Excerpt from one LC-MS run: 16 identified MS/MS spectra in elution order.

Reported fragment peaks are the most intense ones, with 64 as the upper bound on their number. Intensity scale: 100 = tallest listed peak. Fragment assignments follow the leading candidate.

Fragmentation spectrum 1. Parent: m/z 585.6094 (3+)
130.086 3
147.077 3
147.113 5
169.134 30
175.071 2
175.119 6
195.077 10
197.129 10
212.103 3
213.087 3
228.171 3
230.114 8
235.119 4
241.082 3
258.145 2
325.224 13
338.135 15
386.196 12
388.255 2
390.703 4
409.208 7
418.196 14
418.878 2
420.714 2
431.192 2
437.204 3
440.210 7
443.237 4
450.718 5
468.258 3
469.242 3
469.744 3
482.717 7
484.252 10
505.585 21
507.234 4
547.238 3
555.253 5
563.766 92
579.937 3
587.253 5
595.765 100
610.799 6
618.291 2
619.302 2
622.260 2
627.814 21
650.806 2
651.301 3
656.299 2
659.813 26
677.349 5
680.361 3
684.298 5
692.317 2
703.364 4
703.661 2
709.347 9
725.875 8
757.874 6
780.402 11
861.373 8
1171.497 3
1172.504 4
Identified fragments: {"175.12": "y1", "507.23": "y4", "622.26": "y5", "418.20": "y7++", "482.72": "y8++", "547.24": "y9++", "595.77": "y10++", "659.81": "y11++", "709.35": "y12++", "757.87": "y13++", "505.59": "y13+++", "241.08": "b2", "338.14": "b3", "437.20": "b4", "443.24": "y4-CH4SO", "386.20": "y7-CH4SO++", "450.72": "y8-CH4SO++", "1172.50": "y10-H2O", "563.77": "y10-CH4SO++", "587.25": "y10-NH3++", "627.81": "y11-CH4SO++", "650.81": "y11-H2O++", "651.30": "y11-NH3++", "677.35": "y12-CH4SO++", "725.88": "y13-CH4SO++", "213.09": "a2", "409.21": "a4", "579.94": "parent-NH3+++", "325.22": "internal PVK", "680.36": "internal PVKPEE", "684.30": "internal PEEGRD"}
Possible peptides:
1) [Gln->pyro-Glu]-QEPVKPEEGRDM[Oxidation]ANR	99%

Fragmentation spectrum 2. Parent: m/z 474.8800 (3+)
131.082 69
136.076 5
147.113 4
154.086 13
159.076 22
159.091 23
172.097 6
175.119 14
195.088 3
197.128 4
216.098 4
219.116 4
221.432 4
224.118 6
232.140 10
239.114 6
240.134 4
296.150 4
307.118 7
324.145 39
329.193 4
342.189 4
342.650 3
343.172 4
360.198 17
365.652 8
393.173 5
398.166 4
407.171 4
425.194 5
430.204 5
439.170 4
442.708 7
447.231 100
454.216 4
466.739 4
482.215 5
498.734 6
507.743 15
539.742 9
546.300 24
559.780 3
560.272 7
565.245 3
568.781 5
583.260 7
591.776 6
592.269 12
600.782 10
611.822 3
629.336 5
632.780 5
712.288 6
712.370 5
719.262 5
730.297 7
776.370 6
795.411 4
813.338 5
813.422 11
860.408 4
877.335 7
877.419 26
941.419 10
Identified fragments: {"175.12": "y1", "232.14": "y2", "360.20": "y3", "447.23": "y4", "224.12": "y4++", "546.30": "y5", "941.42": "y8", "539.74": "y9++", "632.78": "y10++", "159.08": "b2", "482.22": "b4", "583.26": "b5", "730.30": "b6", "365.65": "b6++", "877.34": "b7", "439.17": "b7++", "342.19": "y3-H2O", "343.17": "y3-NH3", "430.20": "y4-NH3", "629.34": "y6-CH4SO", "776.37": "y7-CH4SO", "877.42": "y8-CH4SO", "507.74": "y9-CH4SO++", "600.78": "y10-CH4SO++", "712.29": "b6-H2O", "813.34": "b7-CH4SO", "131.08": "a2", "454.22": "a4", "216.10": "internal SQ", "239.11": "internal HT", "296.15": "internal WH-CO", "324.15": "internal WH", "425.19": "internal WHT", "159.09": "Imm-W"}
Possible peptides:
1) SAWHTM[Oxidation]M[Oxidation]VSQGR	99%

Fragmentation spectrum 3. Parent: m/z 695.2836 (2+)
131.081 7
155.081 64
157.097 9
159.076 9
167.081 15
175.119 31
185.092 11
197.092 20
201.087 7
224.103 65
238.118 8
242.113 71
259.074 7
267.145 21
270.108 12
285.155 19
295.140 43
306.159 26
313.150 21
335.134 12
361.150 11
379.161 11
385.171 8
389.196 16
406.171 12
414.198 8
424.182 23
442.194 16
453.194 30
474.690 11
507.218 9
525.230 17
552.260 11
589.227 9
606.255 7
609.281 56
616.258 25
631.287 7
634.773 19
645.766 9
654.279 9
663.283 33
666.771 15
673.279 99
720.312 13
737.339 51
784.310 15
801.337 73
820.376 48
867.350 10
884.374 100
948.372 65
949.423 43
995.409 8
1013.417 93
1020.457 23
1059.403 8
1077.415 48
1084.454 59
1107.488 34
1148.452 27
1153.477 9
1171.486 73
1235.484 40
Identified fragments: {"175.12": "y1", "306.16": "y2", "453.19": "y3", "616.26": "y4", "673.28": "y5", "801.34": "y6", "948.37": "y7", "474.69": "y7++", "1077.42": "y8", "1148.45": "y9", "1235.48": "y10", "666.77": "y11++", "155.08": "b2", "242.11": "b3", "313.15": "b4", "442.19": "b5", "589.23": "b6", "389.20": "y3-CH4SO", "552.26": "y4-CH4SO", "609.28": "y5-CH4SO", "737.34": "y6-CH4SO", "784.31": "y6-NH3", "884.37": "y7-CH4SO", "1013.42": "y8-CH4SO", "1059.40": "y8-H2O", "1084.45": "y9-CH4SO", "1171.49": "y10-CH4SO", "634.77": "y11-CH4SO++", "224.10": "b3-H2O", "295.14": "b4-H2O", "424.18": "b5-H2O", "525.23": "b6-CH4SO", "285.16": "a4", "414.20": "a5", "663.28": "parent-CH4SO++", "131.08": "internal SA-CO", "157.10": "internal PS-CO", "159.08": "internal SA", "167.08": "internal PS-H2O", "185.09": "internal PS", "201.09": "internal AE", "385.17": "internal PSAE"}
Possible peptides:
1) GPSAEM[Oxidation]QGYM[Oxidation]MR	85%
2) GPSAEM[Oxidation]QGYMM[Oxidation]R	10%

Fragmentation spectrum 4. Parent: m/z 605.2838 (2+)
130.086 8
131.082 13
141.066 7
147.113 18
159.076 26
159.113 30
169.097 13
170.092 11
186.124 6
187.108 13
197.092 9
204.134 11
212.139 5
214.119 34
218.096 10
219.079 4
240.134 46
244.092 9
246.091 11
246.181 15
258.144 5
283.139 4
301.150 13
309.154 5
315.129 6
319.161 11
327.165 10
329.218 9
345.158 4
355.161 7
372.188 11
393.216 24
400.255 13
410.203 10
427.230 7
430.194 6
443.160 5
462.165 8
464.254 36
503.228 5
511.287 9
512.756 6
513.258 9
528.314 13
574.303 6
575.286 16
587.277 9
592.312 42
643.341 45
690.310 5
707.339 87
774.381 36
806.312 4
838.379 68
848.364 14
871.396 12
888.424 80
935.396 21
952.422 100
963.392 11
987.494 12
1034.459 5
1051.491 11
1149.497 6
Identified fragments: {"147.11": "y1", "246.18": "y2", "393.22": "y3", "464.25": "y4", "592.31": "y5", "707.34": "y6", "838.38": "y7", "952.42": "y8", "1051.49": "y9", "159.08": "b2", "258.14": "b3", "372.19": "b4", "503.23": "b5", "130.09": "y1-NH3", "329.22": "y3-CH4SO", "400.26": "y4-CH4SO", "528.31": "y5-CH4SO", "575.29": "y5-NH3", "643.34": "y6-CH4SO", "690.31": "y6-NH3", "774.38": "y7-CH4SO", "888.42": "y8-CH4SO", "935.40": "y8-NH3", "987.49": "y9-CH4SO", "1034.46": "y9-NH3", "141.07": "b2-H2O", "240.13": "b3-H2O", "355.16": "b4-NH3", "131.08": "a2", "159.11": "internal SV-CO", "169.10": "internal SV-H2O", "186.12": "internal VN-CO", "187.11": "internal SV", "214.12": "internal VN", "218.10": "internal NM-CO", "219.08": "internal AM[Oxidation]", "244.09": "internal DQ", "246.09": "internal NM", "283.14": "internal SVN-H2O", "301.15": "internal SVN", "315.13": "internal DQA", "345.16": "internal VNM", "462.17": "internal DQAM[Oxidation]"}
Possible peptides:
1) ASVNMDQAM[Oxidation]VK	99%

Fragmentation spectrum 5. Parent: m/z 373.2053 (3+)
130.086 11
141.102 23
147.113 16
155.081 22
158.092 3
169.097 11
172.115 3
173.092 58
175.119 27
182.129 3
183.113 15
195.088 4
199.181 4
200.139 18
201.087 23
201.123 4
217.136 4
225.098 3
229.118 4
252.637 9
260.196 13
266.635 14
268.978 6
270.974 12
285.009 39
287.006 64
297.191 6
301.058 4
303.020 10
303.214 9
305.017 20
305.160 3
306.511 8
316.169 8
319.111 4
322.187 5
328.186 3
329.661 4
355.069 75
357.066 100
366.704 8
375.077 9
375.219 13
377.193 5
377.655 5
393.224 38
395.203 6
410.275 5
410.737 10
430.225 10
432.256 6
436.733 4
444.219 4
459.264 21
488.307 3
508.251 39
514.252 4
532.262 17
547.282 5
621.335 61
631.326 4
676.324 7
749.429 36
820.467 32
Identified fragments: {"175.12": "y1", "322.19": "y2", "393.22": "y3", "508.25": "y4", "621.34": "y5", "749.43": "y6", "375.22": "y6++", "820.47": "y7", "410.74": "y7++", "459.26": "y8++", "306.51": "y8+++", "201.09": "b2", "158.09": "y1-NH3", "305.16": "y2-NH3", "366.70": "y6-NH3++", "173.09": "a2", "297.19": "internal PAK", "410.28": "internal PAKI"}
Possible peptides:
1) AEPAKIDAFR	99%

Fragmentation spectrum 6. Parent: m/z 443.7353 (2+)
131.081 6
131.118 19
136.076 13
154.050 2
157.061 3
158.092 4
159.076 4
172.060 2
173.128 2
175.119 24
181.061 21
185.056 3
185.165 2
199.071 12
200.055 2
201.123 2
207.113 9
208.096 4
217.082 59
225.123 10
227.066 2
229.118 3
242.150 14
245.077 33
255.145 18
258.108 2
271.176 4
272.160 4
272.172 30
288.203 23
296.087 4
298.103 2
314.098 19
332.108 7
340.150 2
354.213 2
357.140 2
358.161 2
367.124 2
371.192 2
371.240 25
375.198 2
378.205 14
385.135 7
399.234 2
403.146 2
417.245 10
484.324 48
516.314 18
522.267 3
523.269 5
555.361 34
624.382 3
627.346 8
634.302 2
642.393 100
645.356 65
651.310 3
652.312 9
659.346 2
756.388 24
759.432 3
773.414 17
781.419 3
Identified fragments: {"175.12": "y1", "272.17": "y2", "371.24": "y3", "484.32": "y4", "555.36": "y5", "642.39": "y6", "245.08": "b2", "332.11": "b3", "403.15": "b4", "158.09": "y1-NH3", "255.15": "y2-NH3", "354.21": "y3-NH3", "624.38": "y6-H2O", "227.07": "b2-H2O", "314.10": "b3-H2O", "385.14": "b4-H2O", "217.08": "a2", "131.08": "internal SA-CO", "159.08": "internal SA", "272.16": "internal SAL"}
Possible peptides:
1) DESALVPR	99%

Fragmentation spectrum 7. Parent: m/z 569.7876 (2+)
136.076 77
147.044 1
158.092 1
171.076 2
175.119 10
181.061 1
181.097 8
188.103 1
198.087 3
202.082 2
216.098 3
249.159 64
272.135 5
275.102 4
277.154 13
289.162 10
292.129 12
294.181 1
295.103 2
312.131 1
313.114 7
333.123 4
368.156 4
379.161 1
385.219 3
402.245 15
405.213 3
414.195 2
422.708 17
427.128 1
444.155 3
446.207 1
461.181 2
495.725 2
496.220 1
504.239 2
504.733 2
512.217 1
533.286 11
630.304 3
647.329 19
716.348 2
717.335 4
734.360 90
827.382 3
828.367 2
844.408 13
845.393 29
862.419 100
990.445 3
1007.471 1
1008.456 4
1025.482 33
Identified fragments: {"175.12": "y1", "289.16": "y2", "402.25": "y3", "533.29": "y4", "647.33": "y5", "734.36": "y6", "862.42": "y7", "1025.48": "y8", "277.15": "b2", "405.21": "b3", "158.09": "y1-NH3", "272.14": "y2-NH3", "385.22": "y3-NH3", "630.30": "y5-NH3", "716.35": "y6-H2O", "717.34": "y6-NH3", "844.41": "y7-H2O", "845.39": "y7-NH3", "422.71": "y7-H2O++", "1007.47": "y8-H2O", "1008.46": "y8-NH3", "504.24": "y8-H2O++", "504.73": "y8-NH3++", "249.16": "a2", "188.10": "internal QS-CO", "198.09": "internal QS-H2O", "202.08": "internal SN", "216.10": "internal QS", "292.13": "internal YQ", "333.12": "internal SNM", "379.16": "internal YQS", "446.21": "internal SNML", "461.18": "internal QSNM", "136.08": "Imm-Y"}
Possible peptides:
1) IYQSNMLNR	99%

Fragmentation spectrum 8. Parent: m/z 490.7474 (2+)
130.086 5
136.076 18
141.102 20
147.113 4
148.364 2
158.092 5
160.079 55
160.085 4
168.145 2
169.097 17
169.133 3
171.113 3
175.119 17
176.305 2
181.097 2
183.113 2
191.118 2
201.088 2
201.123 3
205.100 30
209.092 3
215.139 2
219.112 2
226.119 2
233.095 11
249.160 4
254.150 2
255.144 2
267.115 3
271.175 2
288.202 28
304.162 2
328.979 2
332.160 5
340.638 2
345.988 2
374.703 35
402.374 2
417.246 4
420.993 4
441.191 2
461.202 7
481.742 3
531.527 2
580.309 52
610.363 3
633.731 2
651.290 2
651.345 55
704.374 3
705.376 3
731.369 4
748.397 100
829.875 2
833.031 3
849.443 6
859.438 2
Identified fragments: {"175.12": "y1", "288.20": "y2", "417.25": "y3", "580.31": "y4", "651.35": "y5", "748.40": "y6", "374.70": "y6++", "849.44": "y7", "233.10": "b2", "158.09": "y1-NH3", "271.18": "y2-NH3", "731.37": "y6-NH3", "205.10": "a2", "481.74": "parent-H2O++", "141.10": "internal PA-CO", "169.10": "internal PA", "332.16": "internal PAY", "461.20": "internal PAYE", "136.08": "Imm-Y"}
Possible peptides:
1) MTPAYEIR	99%

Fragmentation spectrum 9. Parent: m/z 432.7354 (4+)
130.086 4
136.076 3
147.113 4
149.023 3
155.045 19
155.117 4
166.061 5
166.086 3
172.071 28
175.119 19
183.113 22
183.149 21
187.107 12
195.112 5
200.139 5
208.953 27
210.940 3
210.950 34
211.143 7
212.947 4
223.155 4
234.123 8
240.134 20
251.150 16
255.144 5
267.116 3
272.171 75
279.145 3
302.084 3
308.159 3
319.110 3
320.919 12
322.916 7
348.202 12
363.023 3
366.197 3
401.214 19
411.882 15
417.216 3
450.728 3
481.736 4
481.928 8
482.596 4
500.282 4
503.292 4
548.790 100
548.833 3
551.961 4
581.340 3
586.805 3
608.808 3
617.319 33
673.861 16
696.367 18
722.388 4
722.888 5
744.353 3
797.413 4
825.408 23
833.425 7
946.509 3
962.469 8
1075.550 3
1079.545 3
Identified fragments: {"175.12": "y1", "272.17": "y2", "401.21": "y3", "744.35": "y6", "450.73": "y7++", "548.79": "y9++", "366.20": "y9+++", "617.32": "y10++", "411.88": "y10+++", "673.86": "y11++", "722.39": "y12++", "481.93": "y12+++", "172.07": "b2", "255.14": "y2-NH3", "1079.55": "y9-NH3", "608.81": "y10-NH3++", "155.05": "b2-NH3", "183.15": "internal LP-CO", "211.14": "internal LP", "223.16": "internal LH-CO", "251.15": "internal LH", "348.20": "internal PLH", "581.34": "internal PVRVE", "696.37": "internal PVRVED", "722.89": "y12++ isotope"}
Possible peptides:
1) GNLPLHPVRVEDEPR	99%

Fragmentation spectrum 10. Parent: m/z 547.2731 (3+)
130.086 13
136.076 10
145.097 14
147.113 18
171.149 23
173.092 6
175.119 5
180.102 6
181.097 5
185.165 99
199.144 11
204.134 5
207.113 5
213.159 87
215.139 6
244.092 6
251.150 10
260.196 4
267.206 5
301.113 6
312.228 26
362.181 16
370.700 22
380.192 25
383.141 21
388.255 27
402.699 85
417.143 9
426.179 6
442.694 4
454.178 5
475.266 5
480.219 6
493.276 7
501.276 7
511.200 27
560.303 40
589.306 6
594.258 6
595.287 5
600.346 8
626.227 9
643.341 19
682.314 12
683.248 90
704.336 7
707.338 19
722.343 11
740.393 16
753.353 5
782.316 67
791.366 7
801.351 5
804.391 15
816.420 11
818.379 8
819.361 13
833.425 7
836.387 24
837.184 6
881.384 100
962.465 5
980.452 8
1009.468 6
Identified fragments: {"175.12": "y1", "595.29": "y5", "682.31": "y6", "753.35": "y7", "501.28": "b5", "600.35": "b6", "816.42": "b8"}
Possible peptides:
1) RGVSTVTDAASGTFDR	90%

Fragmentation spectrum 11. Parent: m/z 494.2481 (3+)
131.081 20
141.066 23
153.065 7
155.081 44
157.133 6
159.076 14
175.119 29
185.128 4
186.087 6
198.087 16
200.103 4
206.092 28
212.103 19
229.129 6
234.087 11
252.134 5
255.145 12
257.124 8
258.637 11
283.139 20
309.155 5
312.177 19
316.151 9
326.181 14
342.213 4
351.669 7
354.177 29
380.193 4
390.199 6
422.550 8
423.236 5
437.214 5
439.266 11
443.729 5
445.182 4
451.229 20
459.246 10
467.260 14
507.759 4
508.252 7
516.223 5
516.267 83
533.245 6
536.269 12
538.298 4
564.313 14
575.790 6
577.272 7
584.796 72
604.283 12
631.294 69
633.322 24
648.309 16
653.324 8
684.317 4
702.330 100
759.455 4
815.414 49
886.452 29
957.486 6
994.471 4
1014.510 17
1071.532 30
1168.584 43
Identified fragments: {"175.12": "y1", "312.18": "y2", "459.25": "y3", "516.27": "y4", "258.64": "y4++", "631.29": "y5", "316.15": "y5++", "702.33": "y6", "351.67": "y6++", "815.41": "y7", "886.45": "y8", "443.73": "y8++", "957.49": "y9", "1014.51": "y10", "507.76": "y10++", "1071.53": "y11", "536.27": "y11++", "1168.58": "y12", "584.80": "y12++", "633.32": "y13++", "422.55": "y13+++", "159.08": "b2", "684.32": "y6-H2O", "575.79": "y12-H2O++", "653.32": "y14-NH3++", "141.07": "b2-H2O", "198.09": "b3-H2O", "577.27": "b8-H2O", "648.31": "b9-H2O", "131.08": "a2", "155.08": "internal GP", "157.13": "internal AL-CO", "185.13": "internal AL", "186.09": "internal GGA", "200.10": "internal GAA", "212.10": "internal PGG", "252.13": "internal GPP", "257.12": "internal GGAA", "283.14": "internal PGGA", "309.16": "internal GPPG", "354.18": "internal PGGAA", "380.19": "internal PPGGA", "451.23": "internal PPGGAA", "467.26": "internal PGGAAL"}
Possible peptides:
1) GTGPPGGAALADGFHR	99%

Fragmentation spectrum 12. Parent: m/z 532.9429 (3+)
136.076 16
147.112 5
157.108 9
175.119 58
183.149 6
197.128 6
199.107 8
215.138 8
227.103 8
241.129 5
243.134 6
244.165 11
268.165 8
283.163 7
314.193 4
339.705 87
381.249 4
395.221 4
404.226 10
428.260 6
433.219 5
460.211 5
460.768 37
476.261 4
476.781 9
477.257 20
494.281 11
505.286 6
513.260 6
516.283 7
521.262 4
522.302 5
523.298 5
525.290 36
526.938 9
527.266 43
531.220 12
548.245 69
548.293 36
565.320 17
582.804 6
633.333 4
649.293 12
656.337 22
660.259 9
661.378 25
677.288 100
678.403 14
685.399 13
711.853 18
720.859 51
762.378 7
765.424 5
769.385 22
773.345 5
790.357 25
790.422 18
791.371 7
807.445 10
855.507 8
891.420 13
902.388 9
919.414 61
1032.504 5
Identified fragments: {"175.12": "y1", "494.28": "y3", "565.32": "y4", "283.16": "y4++", "678.40": "y5", "339.71": "y5++", "807.45": "y6", "404.23": "y6++", "460.77": "y7++", "525.29": "y8++", "582.80": "y9++", "656.34": "y10++", "720.86": "y11++", "433.22": "b3", "548.25": "b4", "677.29": "b5", "919.41": "b7", "460.21": "b7++", "1032.50": "b8", "711.85": "b11++", "157.11": "y1-H2O", "314.19": "y2-NH3", "477.26": "y3-NH3", "548.29": "y4-NH3", "661.38": "y5-NH3", "790.42": "y6-NH3", "395.22": "y6-H2O++", "516.28": "y8-H2O++", "531.22": "b4-NH3", "660.26": "b5-NH3", "773.35": "b6-NH3", "902.39": "b7-NH3", "649.29": "a5", "891.42": "a7", "526.94": "parent-H2O+++", "527.27": "parent-NH3+++", "215.14": "internal EI-CO", "243.13": "internal EI", "136.08": "Imm-Y"}
Possible peptides:
1) REFDEIELAYRR	99%

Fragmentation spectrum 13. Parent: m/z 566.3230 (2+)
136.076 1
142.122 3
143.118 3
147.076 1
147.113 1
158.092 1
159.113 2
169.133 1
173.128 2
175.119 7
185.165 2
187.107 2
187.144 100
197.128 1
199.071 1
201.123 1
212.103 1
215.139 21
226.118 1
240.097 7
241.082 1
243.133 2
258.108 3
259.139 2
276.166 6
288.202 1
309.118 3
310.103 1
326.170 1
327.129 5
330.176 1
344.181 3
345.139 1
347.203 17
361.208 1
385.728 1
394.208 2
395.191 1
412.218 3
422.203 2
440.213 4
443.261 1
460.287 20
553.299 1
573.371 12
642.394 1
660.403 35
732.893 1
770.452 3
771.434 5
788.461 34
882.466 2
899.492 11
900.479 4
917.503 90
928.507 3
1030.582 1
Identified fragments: {"175.12": "y1", "276.17": "y2", "347.20": "y3", "460.29": "y4", "573.37": "y5", "660.40": "y6", "788.46": "y7", "917.50": "y8", "1030.58": "y9", "215.14": "b2", "344.18": "b3", "158.09": "y1-NH3", "259.14": "y2-NH3", "330.18": "y3-NH3", "443.26": "y4-NH3", "642.39": "y6-H2O", "770.45": "y7-H2O", "771.43": "y7-NH3", "385.73": "y7-H2O++", "899.49": "y8-H2O", "900.48": "y8-NH3", "197.13": "b2-H2O", "326.17": "b3-H2O", "187.14": "a2", "173.13": "internal SL-CO", "201.12": "internal SL", "240.10": "internal EQ-H2O", "243.13": "internal IE", "258.11": "internal EQ", "327.13": "internal EQS-H2O", "345.14": "internal EQS"}
Possible peptides:
1) TIEQSLLATR	99%

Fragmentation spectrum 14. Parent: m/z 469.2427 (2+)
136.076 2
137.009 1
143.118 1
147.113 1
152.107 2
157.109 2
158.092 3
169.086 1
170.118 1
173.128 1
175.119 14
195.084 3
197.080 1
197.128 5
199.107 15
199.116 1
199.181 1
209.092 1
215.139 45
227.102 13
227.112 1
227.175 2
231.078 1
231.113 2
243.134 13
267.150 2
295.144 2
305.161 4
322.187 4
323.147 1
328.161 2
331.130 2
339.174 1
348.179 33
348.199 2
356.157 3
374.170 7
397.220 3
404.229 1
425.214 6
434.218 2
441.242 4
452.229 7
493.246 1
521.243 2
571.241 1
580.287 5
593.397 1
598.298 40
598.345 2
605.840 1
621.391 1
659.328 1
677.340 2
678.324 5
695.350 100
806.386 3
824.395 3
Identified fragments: {"175.12": "y1", "322.19": "y2", "598.30": "y4", "695.35": "y5", "348.18": "y5++", "824.40": "y6", "243.13": "b2", "157.11": "y1-H2O", "158.09": "y1-NH3", "305.16": "y2-NH3", "452.23": "y3-NH3", "580.29": "y4-H2O", "677.34": "y5-H2O", "678.32": "y5-NH3", "339.17": "y5-H2O++", "806.39": "y6-H2O", "215.14": "a2", "199.11": "internal EP-CO", "209.09": "internal EP-H2O", "227.10": "internal EP", "267.15": "internal FF-CO", "295.14": "internal FF", "356.16": "internal PEF-H2O", "374.17": "internal PEF", "521.24": "internal PEFF"}
Possible peptides:
1) LEPEFFR	99%

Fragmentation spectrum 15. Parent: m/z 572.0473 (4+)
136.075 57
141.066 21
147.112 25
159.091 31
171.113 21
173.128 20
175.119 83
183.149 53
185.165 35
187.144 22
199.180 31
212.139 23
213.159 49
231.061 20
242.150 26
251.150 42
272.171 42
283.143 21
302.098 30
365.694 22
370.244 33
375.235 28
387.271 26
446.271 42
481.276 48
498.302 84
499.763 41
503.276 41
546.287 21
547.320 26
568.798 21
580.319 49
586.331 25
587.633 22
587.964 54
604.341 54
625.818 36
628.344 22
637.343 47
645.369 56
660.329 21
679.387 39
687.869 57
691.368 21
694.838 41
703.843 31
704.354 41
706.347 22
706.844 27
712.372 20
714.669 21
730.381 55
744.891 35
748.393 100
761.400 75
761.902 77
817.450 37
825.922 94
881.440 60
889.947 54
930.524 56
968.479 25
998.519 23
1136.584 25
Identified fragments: {"175.12": "y1", "375.24": "y3", "446.27": "y4", "547.32": "y5", "604.34": "y6", "691.37": "y7", "748.39": "y8", "251.15": "b2", "503.28": "b8++", "1136.58": "b9", "568.80": "b9++", "625.82": "b10++", "704.35": "b20+++", "586.33": "y6-H2O", "730.38": "y8-H2O", "365.69": "y8-H2O++", "660.33": "b11-H2O++", "703.84": "b12-H2O++"}
Possible peptides:
1) IHDLREQLMNSSLGSGTASLR	99%

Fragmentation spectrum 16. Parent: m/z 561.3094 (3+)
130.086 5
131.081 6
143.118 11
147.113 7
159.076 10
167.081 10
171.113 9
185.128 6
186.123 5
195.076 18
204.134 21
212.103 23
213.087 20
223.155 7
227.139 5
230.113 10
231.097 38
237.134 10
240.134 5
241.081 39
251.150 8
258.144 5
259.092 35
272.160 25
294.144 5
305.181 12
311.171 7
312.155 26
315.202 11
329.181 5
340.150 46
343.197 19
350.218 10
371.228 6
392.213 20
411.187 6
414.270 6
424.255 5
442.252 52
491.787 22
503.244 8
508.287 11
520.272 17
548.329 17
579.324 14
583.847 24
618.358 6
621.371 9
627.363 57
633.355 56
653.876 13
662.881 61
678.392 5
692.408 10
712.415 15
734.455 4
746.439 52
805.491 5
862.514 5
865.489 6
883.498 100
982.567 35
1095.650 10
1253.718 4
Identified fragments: {"147.11": "y1", "204.13": "y2", "305.18": "y3", "392.21": "y4", "520.27": "y5", "633.36": "y6", "746.44": "y7", "883.50": "y8", "442.25": "y8++", "982.57": "y9", "491.79": "y9++", "1095.65": "y10", "548.33": "y10++", "583.85": "y11++", "1253.72": "y12", "627.36": "y12++", "662.88": "y13++", "712.42": "y14++", "259.09": "b2", "130.09": "y1-NH3", "186.12": "y2-H2O", "503.24": "y5-NH3", "865.49": "y8-H2O", "618.36": "y12-H2O++", "653.88": "y13-H2O++", "241.08": "b2-H2O", "340.15": "b3-H2O", "411.19": "b4-H2O", "231.10": "a2", "131.08": "internal AS-CO", "143.12": "internal VA-CO", "159.08": "internal AS", "171.11": "internal VA", "185.13": "internal AL", "212.10": "internal ASA-H2O", "223.16": "internal HI-CO", "230.11": "internal ASA", "237.13": "internal VH", "240.13": "internal VAS-H2O", "251.15": "internal HI", "258.14": "internal VAS", "272.16": "internal SAL", "311.17": "internal LQS-H2O", "329.18": "internal LQS", "343.20": "internal ASAL", "350.22": "internal LVH", "371.23": "internal SALV"}
Possible peptides:
1) EEVASALVHILQSTGK	99%

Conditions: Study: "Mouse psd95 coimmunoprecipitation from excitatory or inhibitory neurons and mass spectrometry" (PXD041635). The sample was prepared from Mus musculus. Sample details: genotype: PSD95-GFP knock-in, Cre in vGAT inhibitory neurons; neuron type: inhibitory; extract: GFP nanobody pull-down of PSD95 complexes. Proteins were cut into peptides with trypsin. MS instrument: LTQ | fragmentation: HCD.